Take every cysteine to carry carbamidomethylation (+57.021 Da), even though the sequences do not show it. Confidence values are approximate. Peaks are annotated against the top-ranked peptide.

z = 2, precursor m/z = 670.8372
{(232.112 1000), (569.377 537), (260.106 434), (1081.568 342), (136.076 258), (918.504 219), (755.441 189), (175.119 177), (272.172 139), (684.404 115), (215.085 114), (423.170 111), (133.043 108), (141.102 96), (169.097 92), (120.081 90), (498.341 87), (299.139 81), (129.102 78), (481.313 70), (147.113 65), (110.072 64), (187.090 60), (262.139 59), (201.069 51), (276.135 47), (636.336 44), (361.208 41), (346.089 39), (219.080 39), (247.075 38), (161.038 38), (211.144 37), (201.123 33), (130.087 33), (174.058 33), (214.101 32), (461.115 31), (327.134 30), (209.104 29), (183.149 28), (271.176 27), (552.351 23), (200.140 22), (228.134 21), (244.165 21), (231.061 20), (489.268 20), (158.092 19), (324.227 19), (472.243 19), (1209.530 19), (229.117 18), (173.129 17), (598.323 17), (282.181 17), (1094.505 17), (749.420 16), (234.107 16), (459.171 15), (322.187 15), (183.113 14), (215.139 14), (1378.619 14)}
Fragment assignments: y1 +R = 175.12, y4 +PLL = 498.34, y5 +A = 569.38, y6 +D = 684.40, y7 +A = 755.44, y8 +Y = 918.50, y9 +Y = 1081.57, b2 +CV = 260.11, b3 +Y = 423.17, y1-NH3 = 158.09, y2-NH3 = 271.18, y4-NH3 = 481.31, y5-NH3 = 552.35, a1 = 133.04, a2 = 232.11, int. AP-CO = 141.10, int. AP = 169.10, int. PL-CO = 183.15, int. PL = 211.14, int. APL = 282.18, int. YY-CO = 299.14, int. PLL = 324.23, int. YY = 327.13, imm Y = 136.08
Suggested sequence: CVYYADAPLLR, almost certain
Mods: only the fixed ones; Chemical formula: C61H93N15O17S; Precursor error: +0.3 ppm; Intensity explained: 73%; Bonds covered: 7 of 10; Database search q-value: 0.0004; Observed mass: 1339.660 Da; Order not shown by the fragments: C1-V2, P8-L10

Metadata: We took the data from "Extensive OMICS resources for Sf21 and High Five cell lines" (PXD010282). Organisms in this study: Spodoptera frugiperda and Trichoplusia ni. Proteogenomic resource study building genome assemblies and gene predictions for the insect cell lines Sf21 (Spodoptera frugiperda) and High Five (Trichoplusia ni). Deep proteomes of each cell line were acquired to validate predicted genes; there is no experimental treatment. Recorded for this sample: strain: Sf21; material: cells; extract: tryptic peptides, high pH reversed-phase prefractionated; method: MaxQuant Andromeda peak list, HCD FTMS. Proteolysis was carried out with trypsin. Multiply charged fragments may be listed at their singly charged m/z, since the data were charge-deconvoluted.